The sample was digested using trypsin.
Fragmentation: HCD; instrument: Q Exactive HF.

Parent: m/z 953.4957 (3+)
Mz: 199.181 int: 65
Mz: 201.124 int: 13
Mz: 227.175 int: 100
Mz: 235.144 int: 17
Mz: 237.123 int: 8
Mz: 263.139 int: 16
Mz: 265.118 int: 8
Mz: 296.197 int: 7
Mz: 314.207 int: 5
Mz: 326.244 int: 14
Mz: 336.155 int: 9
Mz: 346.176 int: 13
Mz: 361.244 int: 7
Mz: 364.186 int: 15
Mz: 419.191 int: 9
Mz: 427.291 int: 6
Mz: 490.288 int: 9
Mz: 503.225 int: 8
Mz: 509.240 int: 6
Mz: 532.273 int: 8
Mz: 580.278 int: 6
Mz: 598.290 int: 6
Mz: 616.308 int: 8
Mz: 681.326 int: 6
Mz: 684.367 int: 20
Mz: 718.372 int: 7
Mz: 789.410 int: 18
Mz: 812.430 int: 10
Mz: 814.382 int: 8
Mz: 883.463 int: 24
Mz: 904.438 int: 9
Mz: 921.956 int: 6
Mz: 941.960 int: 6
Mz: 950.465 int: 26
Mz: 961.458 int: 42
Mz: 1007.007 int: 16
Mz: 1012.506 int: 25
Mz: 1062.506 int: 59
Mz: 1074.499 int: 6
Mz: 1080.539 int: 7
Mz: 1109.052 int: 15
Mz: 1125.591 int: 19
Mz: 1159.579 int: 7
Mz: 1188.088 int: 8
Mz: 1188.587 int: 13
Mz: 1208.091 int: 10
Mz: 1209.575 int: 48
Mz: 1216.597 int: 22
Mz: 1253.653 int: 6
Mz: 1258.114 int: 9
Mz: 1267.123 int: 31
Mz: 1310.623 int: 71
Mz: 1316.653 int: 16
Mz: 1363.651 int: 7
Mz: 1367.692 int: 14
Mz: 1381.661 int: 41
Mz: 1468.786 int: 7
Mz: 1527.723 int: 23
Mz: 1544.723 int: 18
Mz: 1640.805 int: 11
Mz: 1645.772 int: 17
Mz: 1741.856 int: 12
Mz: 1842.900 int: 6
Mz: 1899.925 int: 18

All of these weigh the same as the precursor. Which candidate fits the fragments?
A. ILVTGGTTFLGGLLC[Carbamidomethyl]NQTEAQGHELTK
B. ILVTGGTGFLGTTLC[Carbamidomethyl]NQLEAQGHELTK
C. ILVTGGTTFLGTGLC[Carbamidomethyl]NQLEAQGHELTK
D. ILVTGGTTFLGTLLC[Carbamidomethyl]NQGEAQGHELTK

It's B: ILVTGGTGFLGTTLC[Carbamidomethyl]NQLEAQGHELTK. Matched b and y ions: 16 for A, 27 for B, 20 for C and 15 for D.

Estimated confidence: 99%
Ions assigned: 361.244 -> y3 +LTK | 490.288 -> y4 +E | 684.367 -> y6 +GH | 812.430 -> y7 +Q | 883.463 -> y8 +A | 1012.506 -> y9 +E | 1125.591 -> y10 +L | 1253.653 -> y11 +Q | 1367.692 -> y12 +N | 1527.723 -> y13 +C[Carbamidomethyl] | 1640.805 -> y14 +L | 1741.856 -> y15 +T | 1842.900 -> y16 +T | 921.956 -> y16(2+) | 1899.925 -> y17 +G | 950.465 -> y17(2+) | 1007.007 -> y18(2+) +L | 1080.539 -> y19(2+) +F | 1109.052 -> y20(2+) +G | 1159.579 -> y21(2+) +T | 1188.088 -> y22(2+) +G | 1216.597 -> y23(2+) +G | 1267.123 -> y24(2+) +T | 1316.653 -> y25(2+) +V | 227.175 -> b2 +IL | 326.244 -> b3 +V | 427.291 -> b4 +T | 941.960 -> y17-NH3(2+) | 1208.091 -> y23-NH3(2+) | 1258.114 -> y24-H2O(2+) | 199.181 -> a2 | 201.124 -> internal-VT | 296.197 -> internal-LVT-H2O | 314.207 -> internal-LVT | 1188.587 -> y22(2+) isotope
Likely co-fragmented peptide: YVTYATFTGDASVLEDR (2+, m/z 954.45): 263.139 -> b2 | 364.186 -> b3 | 419.191 -> y3 | 532.273 -> y4 | 598.290 -> b5 | 718.372 -> y6 | 789.410 -> y7 | 904.438 -> y8 | 961.458 -> y9 | 1062.506 -> y10 | 1209.575 -> y11 | 1310.623 -> y12 | 1381.661 -> y13 | 1544.723 -> y14 | 1645.772 -> y15